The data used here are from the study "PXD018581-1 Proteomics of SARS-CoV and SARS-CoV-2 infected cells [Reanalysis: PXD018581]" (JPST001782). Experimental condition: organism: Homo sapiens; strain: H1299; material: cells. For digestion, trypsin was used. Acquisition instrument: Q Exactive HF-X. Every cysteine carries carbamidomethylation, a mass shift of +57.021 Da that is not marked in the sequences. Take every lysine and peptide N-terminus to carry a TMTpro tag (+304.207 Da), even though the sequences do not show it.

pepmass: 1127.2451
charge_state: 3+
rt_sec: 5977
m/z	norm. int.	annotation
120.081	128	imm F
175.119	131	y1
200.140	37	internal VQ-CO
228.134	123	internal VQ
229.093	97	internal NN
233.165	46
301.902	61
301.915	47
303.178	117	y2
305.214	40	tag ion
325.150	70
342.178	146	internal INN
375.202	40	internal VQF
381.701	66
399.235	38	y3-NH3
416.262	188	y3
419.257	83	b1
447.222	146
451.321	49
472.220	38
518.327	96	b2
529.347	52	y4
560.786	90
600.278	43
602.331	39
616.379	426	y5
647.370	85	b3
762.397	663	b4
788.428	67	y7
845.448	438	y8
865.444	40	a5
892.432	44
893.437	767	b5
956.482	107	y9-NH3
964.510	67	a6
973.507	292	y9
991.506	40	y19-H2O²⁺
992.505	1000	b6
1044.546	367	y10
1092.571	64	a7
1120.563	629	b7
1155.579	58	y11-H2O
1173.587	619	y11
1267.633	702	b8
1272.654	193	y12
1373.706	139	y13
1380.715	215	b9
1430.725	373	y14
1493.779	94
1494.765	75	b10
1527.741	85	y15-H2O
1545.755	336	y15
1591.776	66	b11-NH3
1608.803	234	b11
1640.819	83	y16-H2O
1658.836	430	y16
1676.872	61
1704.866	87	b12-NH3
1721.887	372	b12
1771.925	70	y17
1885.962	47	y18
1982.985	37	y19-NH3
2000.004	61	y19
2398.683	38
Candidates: {"NVEDMVQFINNILDGTVEAQGGDSILQR": "high"}
Chemical formula: C138[13C]7H236N38[15N]2O50S | Calculated monoisotopic mass: 3378.7050 Da | Error: +2.5 ppm | Cleavages seen: 26 of 27 | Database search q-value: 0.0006 | Neutral mass: 3378.713 Da | Stretches of unproven order: G22-D23